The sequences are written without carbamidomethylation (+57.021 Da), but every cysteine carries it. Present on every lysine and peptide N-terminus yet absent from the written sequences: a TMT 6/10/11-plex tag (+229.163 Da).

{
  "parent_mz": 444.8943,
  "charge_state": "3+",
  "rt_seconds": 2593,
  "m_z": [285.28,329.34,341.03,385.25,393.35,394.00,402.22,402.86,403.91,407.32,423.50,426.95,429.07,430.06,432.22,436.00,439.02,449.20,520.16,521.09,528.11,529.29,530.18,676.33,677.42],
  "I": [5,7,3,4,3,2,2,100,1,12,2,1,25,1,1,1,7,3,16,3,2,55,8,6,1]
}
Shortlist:
1. LADFHANCR - 99%
PTMs: only the fixed ones
Chemical formula: C54[13C]4H90N17[15N]O16S
Monoisotopic mass: 1331.6607 Da
Mass error: +0.2 ppm
Bond coverage: 4 of 8
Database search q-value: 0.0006
From protein: GDNF family receptor alpha-2 (Gfra2, O08842)
Stretches of unproven order: L1-D3, N7-R9
Ions assigned: 329.34 = y5++, 402.86 = y6++, 407.32 = b5++, 439.02 = parent-H2O+++, 449.20 = y3, 520.16 = y4, 521.09 = y4 isotope, 529.29 = b3, 530.18 = b3 isotope, 676.33 = b4, 677.42 = b4 isotope

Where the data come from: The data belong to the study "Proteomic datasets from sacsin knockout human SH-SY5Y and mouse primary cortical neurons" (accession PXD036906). Source species: Mus musculus. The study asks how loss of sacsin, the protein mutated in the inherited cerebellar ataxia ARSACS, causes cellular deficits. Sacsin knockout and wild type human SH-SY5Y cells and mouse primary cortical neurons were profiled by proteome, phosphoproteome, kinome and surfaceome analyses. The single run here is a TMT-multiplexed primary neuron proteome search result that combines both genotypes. The protease here was trypsin. Which fragmentation method? CID. Fragment masses are of low resolution, good to about 0.5 m/z.